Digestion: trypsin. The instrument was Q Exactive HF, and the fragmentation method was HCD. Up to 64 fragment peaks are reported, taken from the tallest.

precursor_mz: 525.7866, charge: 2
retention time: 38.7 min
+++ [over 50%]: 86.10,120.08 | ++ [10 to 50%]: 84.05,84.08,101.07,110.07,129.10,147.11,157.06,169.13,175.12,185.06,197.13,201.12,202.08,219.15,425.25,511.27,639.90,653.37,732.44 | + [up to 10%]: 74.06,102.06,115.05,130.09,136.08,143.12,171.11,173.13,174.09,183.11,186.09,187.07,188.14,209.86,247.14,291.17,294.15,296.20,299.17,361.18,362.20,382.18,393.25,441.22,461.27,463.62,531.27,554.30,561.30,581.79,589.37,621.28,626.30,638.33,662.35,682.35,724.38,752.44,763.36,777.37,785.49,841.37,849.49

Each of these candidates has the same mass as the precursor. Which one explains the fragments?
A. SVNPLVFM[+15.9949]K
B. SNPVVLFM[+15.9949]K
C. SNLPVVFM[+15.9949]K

SNPVVLFM[+15.9949]K, candidate B. The b and y ion matches total 4 for A, 9 for B and 6 for C.

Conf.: 0.99
Fragment matches: 86.10 -> imm. L/I; 120.08 -> imm. F; 169.13 -> PV-CO internal; 425.25 -> y7++; 653.37 -> y5; 202.08 -> b2; 197.13 -> PV internal; 84.08 -> imm. K-NH3; 129.10 -> y1-H2O; 147.11 -> y1; 185.06 -> b2-NH3; 849.49 -> y7; 441.22 -> y3; 554.30 -> y4; 785.49 -> y7-CH4SO; 296.20 -> PVV internal; 589.37 -> y5-CH4SO; 294.15 -> y2; 393.25 -> y7-CH4SO++; 130.09 -> y1-NH3; 752.44 -> y6; 174.09 -> a2